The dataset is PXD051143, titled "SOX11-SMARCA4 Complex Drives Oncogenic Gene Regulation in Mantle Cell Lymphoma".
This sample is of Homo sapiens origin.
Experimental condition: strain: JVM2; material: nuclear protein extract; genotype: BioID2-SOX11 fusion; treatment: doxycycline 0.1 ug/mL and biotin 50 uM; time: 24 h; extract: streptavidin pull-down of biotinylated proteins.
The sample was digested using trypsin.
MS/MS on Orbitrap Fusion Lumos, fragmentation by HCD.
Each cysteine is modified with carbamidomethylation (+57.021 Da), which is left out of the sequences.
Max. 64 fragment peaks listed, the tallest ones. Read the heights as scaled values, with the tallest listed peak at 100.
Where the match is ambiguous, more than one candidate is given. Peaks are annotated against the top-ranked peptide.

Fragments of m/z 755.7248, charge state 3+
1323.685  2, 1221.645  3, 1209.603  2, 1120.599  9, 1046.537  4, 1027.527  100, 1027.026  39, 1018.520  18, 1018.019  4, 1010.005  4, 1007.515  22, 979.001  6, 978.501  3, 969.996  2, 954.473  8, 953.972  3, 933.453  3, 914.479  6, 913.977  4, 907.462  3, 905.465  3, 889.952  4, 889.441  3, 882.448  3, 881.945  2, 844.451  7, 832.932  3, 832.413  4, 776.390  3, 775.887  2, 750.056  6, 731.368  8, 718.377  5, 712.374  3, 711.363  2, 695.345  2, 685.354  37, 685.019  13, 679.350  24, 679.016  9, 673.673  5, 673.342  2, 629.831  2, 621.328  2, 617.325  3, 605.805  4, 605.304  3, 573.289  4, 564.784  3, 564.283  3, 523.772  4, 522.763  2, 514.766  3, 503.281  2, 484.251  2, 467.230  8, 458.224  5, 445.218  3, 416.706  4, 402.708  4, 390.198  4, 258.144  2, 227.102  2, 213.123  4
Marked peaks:
y17^2	1027.026
y8	1007.515
y17-NH3^2	1018.520
y17^3	685.019
y9	1120.599
y6	731.368
y7	844.451
y15^2 13C	914.479
precursor-NH3^3	750.056
y16^2 13C	979.001
b2	213.123
y17-H2O^2	1018.019
y15^2	913.977
b10^2	573.289
y3	390.198
y16^2	978.501
b7-NH3	776.390
y10	1221.645
b8	907.462
b15^2 13C	882.448
b10-H2O^2 13C	564.784
b10-H2O^2	564.283
y5	617.325
y15-NH3^2	905.465
y4	503.281
b11^2	629.831
b9^2	522.763
b12^2	711.363
internal-PETRPN	695.345
y2-H2O	258.144
internal-PETR	484.251
b15^2	881.945
internal-PE	227.102
Match: (ac)-AVPETRPNHTIYINNLNEK (prob. 0.99)
Mods: acetylation on the N-terminus
Chemical formula: C99H157N29O32
Calculated mass: 2264.1549 Da
Mass error: -1.0 ppm
Share of listed intensity explained: 43%
Backbone bonds with an ion: 12 of 18
Taxon: Homo sapiens
Order taken from the database: A1-V2, T5-N8, N17-K19